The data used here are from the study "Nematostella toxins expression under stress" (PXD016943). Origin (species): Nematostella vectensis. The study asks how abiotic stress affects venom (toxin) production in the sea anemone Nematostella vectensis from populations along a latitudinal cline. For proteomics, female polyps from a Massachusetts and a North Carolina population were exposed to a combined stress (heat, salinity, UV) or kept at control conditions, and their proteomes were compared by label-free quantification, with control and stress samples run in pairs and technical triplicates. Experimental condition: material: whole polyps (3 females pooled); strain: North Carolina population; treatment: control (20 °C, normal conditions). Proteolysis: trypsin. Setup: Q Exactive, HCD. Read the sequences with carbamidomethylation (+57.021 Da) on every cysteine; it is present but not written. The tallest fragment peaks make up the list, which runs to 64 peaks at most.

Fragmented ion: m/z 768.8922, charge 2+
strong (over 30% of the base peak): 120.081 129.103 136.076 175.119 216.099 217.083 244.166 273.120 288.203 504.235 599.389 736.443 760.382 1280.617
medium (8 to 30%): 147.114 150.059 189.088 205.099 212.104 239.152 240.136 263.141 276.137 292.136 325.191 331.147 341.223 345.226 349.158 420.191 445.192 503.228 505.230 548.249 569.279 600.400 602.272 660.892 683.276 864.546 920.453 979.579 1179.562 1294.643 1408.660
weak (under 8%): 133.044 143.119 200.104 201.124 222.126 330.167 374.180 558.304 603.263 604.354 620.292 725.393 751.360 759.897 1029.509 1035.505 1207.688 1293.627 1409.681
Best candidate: KQTGSADEFVEGLR
Match confidence: near certain, 99%
Modifications: none
Elemental formula: C65H105N19O24
Theoretical neutral mass: 1535.7580 Da
Cleavages seen: 7 of 13
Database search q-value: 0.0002
Protein's organism: Nematostella vectensis
Residues the ladder does not order: G4-S5, A6-E11
Assignments:
175.119	y1
288.203	y2
345.226	y3
1035.505	y9
1179.562	y11
1280.617	y12
1408.660	y13
239.152	b2-H2O
240.136	b2-NH3
760.382	p-NH3^2+
216.099	internal GSA
505.230	internal EFVE
120.081	immonium F